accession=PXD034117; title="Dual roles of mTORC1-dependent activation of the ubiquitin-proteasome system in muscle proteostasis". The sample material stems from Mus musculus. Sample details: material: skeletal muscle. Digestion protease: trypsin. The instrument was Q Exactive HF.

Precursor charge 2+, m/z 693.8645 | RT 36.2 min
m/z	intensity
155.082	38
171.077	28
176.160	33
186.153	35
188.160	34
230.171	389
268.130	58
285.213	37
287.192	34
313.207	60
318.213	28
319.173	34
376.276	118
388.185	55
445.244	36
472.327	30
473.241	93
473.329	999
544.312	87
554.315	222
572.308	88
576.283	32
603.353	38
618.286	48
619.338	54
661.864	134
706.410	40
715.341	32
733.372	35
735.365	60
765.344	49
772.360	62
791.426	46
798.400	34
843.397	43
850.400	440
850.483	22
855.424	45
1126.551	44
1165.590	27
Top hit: (+229.16)-M(+15.99)C(+57.02)VYDPK(+229.16)
Conf.: 95%
Cleavages seen: 3 of 6; Organism: Mus musculus; Precursor neutral mass: 1385.714 Da; Residues whose order the peaks leave open: M1-C2, V3-D5
Interpreted peaks: 376.28 [y1] | 473.33 [y2] | 850.48 [y5] | 473.24 [b2-CH4SO] | 572.31 [b3-CH4SO] | 618.29 [b3-H2O] | 735.37 [b4-CH4SO] | 850.40 [b5-CH4SO] | 661.86 [precursor-CH4SO 2+] | 230.17 [intact tag]